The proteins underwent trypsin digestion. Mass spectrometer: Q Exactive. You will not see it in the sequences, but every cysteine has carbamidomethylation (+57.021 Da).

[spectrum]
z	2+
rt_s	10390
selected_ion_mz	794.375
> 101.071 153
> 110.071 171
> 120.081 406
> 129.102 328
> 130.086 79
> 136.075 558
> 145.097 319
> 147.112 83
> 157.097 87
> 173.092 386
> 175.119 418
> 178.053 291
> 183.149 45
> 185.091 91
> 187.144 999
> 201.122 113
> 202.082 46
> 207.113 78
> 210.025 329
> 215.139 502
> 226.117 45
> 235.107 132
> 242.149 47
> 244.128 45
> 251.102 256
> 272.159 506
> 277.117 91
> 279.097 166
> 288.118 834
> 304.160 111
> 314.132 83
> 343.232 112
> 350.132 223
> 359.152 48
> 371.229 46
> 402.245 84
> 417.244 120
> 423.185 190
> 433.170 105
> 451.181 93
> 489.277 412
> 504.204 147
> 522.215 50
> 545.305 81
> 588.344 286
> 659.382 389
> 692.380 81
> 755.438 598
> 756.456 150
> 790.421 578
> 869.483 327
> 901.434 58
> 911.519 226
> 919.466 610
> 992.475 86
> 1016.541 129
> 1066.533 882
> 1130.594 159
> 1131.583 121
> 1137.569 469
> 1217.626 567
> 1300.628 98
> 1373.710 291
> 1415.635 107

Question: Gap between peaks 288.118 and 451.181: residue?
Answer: Here the gap is 163.063, a match for tyrosine (Y) with its residue mass of 163.063.

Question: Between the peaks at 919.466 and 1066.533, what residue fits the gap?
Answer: Here the gap is 147.067, a match for phenylalanine (F) with its residue mass of 147.068.

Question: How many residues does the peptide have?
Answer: It contains 14 residues.

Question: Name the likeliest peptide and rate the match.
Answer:
  TADYAFEMAVSNIR - very strong, 99%

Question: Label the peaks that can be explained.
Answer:
m/z 1066.53: y9+
m/z 288.12: b3+
m/z 919.47: y8+
m/z 790.42: y7+
m/z 136.08: immonium Y
m/z 1137.57: y10+
m/z 175.12: y1+
m/z 489.28: y4+
m/z 120.08: immonium F
m/z 659.38: y6+
m/z 173.09: b2+
m/z 145.10: a2+
m/z 588.34: y5+
m/z 251.10: internal-DY-CO
m/z 350.13: internal-ADY
m/z 423.19: a4+
m/z 279.10: internal-DY
m/z 504.20: b5-H2O+
m/z 235.11: internal-YA
m/z 433.17: b4-H2O+
m/z 1300.63: y11+
m/z 451.18: b4+
m/z 277.12: internal-FE
m/z 402.25: y3+
m/z 207.11: internal-YA-CO
m/z 522.22: b5+
m/z 202.08: internal-SN
Further peaks fit a co-eluting peptide: TIGVSNFNPLQIER (2+), giving b2+ 215.14, b3+ 272.16, y2+ 304.16, b4+ 371.23, y3+ 417.24, y4+ 545.31, y6+ 755.44, y7+ 869.48, y9+ 1130.59, y10+ 1217.63, y12+ 1373.71